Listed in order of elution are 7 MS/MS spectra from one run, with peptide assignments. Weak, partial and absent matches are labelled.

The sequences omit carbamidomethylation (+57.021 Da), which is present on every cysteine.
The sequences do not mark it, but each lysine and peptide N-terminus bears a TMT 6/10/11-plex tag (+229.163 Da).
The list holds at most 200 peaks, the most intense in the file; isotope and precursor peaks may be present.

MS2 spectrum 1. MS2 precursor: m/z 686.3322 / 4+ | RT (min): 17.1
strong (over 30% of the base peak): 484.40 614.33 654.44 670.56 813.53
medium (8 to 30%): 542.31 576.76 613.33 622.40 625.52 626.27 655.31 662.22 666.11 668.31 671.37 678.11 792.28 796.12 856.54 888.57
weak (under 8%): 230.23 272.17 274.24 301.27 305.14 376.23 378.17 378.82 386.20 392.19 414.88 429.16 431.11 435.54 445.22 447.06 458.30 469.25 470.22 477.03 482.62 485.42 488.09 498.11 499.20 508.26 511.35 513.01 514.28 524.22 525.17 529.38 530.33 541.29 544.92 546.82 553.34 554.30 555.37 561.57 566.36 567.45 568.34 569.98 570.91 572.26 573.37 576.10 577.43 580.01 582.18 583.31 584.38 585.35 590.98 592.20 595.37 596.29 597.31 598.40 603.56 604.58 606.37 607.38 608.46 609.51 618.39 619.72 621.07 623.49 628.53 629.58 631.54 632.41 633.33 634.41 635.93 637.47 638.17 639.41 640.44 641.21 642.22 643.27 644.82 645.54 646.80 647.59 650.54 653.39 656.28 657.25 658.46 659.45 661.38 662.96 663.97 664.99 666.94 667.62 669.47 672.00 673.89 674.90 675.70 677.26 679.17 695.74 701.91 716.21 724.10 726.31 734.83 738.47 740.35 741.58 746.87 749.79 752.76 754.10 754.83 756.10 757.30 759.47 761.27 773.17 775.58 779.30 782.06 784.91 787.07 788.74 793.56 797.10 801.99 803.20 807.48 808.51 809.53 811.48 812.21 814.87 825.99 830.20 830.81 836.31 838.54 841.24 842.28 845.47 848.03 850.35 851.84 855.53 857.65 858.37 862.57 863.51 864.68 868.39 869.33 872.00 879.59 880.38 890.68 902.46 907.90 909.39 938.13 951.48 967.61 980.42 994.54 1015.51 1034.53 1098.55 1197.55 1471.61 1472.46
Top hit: none found

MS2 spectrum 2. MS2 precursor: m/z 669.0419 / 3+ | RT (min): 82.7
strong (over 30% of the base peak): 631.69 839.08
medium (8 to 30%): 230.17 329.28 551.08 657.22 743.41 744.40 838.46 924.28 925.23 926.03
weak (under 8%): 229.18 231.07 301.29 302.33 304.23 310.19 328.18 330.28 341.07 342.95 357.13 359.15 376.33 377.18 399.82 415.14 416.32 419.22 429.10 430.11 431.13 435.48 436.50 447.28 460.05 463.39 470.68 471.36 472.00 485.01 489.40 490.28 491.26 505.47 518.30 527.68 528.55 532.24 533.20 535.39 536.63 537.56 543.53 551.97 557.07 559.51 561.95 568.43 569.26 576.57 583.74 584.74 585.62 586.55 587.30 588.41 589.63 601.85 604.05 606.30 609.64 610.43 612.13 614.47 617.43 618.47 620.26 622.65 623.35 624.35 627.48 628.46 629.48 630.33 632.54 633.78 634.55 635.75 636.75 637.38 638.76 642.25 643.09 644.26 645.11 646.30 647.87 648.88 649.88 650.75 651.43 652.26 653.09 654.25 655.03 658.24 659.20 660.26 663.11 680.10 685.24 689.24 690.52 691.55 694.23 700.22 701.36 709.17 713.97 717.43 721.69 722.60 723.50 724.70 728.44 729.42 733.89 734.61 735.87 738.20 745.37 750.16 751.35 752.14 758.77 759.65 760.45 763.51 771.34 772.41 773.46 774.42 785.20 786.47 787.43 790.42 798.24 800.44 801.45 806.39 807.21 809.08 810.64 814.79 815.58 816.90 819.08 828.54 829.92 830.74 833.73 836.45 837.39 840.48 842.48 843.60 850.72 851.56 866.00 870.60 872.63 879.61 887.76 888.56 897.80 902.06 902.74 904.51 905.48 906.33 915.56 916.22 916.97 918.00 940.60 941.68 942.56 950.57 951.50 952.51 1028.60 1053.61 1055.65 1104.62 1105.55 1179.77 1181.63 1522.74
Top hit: none found

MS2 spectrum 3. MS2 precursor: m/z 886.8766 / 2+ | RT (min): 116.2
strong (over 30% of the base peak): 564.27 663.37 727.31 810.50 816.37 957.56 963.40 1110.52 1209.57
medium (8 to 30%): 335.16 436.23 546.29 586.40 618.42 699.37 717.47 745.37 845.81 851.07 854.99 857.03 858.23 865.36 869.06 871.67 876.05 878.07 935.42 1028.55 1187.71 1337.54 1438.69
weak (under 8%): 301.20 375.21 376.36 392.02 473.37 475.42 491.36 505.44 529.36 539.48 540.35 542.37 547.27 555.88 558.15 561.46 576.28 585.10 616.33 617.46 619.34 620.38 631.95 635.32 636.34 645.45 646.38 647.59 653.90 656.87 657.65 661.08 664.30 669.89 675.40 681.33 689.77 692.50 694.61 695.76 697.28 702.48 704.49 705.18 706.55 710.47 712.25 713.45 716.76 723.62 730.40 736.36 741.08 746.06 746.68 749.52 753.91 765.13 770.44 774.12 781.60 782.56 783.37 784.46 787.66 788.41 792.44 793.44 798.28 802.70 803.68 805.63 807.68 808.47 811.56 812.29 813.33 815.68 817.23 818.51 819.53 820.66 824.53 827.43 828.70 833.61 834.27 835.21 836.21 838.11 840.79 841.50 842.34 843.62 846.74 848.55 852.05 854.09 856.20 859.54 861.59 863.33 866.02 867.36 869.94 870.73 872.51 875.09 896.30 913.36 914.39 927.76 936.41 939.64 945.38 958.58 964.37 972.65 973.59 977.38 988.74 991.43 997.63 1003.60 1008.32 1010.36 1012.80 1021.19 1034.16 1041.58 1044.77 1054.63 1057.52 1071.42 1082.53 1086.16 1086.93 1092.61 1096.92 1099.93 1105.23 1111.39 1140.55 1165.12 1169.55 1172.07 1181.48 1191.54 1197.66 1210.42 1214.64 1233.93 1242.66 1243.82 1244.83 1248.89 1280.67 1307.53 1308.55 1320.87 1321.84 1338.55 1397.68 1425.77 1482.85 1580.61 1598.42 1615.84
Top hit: none found

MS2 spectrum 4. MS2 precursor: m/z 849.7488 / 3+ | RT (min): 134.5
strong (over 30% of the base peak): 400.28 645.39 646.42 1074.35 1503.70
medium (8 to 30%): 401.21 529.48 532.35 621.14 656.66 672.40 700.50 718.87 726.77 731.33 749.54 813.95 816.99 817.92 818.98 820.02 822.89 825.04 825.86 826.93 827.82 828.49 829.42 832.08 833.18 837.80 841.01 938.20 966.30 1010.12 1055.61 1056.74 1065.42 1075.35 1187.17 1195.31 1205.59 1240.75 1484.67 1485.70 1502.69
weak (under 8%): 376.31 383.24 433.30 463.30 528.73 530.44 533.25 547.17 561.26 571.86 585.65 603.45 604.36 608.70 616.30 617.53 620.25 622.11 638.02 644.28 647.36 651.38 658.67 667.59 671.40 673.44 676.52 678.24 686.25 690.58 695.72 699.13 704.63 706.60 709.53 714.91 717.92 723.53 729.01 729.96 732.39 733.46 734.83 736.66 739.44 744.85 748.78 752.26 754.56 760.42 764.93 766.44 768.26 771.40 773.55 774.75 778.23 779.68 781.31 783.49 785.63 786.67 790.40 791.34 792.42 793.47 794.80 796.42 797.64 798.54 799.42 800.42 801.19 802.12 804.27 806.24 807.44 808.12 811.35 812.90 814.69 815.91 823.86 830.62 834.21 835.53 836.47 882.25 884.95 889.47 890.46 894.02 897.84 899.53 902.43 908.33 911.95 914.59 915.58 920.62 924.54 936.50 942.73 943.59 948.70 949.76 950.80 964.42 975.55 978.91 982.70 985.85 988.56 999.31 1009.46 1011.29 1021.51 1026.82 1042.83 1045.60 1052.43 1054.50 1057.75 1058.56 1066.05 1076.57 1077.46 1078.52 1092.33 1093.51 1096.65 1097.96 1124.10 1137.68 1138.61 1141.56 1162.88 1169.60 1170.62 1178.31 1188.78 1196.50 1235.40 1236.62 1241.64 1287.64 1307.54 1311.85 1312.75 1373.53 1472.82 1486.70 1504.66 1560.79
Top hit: unassigned

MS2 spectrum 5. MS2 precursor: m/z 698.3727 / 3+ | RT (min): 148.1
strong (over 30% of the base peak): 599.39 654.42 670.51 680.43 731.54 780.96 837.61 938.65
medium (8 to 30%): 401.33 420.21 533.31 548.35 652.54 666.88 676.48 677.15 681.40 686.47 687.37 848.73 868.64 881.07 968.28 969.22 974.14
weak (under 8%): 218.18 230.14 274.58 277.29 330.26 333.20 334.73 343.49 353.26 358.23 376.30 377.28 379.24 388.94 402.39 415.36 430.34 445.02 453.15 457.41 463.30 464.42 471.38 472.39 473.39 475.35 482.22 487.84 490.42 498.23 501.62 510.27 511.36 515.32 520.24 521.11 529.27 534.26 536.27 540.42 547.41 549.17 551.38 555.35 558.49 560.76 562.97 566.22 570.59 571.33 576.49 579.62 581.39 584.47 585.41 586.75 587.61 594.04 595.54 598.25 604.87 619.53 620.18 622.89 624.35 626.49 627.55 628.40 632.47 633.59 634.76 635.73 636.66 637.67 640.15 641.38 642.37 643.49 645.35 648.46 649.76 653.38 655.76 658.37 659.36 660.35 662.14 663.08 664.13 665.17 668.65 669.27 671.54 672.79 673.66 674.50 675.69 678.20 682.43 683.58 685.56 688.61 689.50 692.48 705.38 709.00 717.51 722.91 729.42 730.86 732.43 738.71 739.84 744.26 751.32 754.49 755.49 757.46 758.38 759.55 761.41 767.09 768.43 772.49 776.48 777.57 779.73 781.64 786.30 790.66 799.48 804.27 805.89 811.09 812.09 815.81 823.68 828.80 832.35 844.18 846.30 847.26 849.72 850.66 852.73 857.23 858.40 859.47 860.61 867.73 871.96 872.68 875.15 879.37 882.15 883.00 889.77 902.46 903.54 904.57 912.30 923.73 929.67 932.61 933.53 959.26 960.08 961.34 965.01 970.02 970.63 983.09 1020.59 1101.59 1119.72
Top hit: no peptide assigned

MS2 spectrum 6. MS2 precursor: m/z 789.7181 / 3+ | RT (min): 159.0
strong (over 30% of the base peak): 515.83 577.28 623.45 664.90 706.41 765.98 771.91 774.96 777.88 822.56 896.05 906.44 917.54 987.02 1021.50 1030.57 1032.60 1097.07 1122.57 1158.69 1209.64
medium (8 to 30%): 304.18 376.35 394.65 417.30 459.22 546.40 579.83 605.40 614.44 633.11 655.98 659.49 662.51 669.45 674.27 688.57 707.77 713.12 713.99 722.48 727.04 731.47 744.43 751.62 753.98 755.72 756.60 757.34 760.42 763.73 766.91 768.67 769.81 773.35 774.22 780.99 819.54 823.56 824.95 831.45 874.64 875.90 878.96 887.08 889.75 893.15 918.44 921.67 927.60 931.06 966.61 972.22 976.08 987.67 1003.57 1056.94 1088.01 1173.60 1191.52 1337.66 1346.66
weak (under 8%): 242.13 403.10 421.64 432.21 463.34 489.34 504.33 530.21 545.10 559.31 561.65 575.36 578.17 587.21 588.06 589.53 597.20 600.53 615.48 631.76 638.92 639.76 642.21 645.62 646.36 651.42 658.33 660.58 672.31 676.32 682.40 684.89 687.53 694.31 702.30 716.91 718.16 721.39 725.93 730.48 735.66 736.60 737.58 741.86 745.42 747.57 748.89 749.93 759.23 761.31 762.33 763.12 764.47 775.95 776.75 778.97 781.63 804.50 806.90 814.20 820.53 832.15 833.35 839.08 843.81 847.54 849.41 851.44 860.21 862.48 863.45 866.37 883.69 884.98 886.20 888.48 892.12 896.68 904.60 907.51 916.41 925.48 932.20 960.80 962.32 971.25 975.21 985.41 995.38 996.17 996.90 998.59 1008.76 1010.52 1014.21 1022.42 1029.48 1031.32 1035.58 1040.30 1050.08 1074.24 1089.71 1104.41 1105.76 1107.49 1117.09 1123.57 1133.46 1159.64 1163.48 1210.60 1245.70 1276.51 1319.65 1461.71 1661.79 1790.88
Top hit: unidentified

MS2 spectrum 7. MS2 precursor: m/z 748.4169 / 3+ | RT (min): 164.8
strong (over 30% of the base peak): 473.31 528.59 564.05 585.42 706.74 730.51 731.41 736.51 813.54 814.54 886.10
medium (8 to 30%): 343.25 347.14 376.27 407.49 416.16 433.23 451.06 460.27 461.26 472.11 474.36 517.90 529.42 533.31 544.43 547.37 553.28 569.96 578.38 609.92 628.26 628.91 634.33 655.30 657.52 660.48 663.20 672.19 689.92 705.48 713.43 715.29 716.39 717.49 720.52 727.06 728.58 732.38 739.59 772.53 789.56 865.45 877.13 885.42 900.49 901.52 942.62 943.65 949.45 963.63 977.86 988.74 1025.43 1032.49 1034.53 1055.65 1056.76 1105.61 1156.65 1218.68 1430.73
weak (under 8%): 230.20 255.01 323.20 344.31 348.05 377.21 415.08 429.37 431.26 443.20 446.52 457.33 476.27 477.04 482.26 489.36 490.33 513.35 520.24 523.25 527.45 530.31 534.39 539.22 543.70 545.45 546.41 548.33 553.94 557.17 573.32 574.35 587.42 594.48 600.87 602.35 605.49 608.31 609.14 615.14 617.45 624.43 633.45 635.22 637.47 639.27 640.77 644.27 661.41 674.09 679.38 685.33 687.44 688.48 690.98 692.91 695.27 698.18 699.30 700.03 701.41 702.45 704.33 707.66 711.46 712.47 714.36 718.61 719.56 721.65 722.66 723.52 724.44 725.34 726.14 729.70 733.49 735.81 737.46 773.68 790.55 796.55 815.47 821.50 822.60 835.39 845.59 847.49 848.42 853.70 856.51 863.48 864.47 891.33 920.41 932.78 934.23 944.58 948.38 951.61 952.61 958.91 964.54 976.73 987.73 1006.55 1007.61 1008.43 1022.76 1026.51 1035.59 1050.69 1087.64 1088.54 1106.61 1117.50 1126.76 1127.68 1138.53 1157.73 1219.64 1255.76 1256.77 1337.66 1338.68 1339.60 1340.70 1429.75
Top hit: no confident match

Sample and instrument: The sample is from Homo sapiens. Sample details: run type: fraction series; strain: Jurkat; material: cells; health: T-cell acute lymphoblastic leukemia cell line; time: 4 hours; tmt channels: vehicle (DMSO) x3, ALV1 1 µM, ALV2 1 µM; fraction: 24. The proteins underwent trypsin digestion. Recorded with CID fragmentation (instrument: Orbitrap Fusion Lumos). Fragment masses are of low resolution, good to about 0.5 m/z.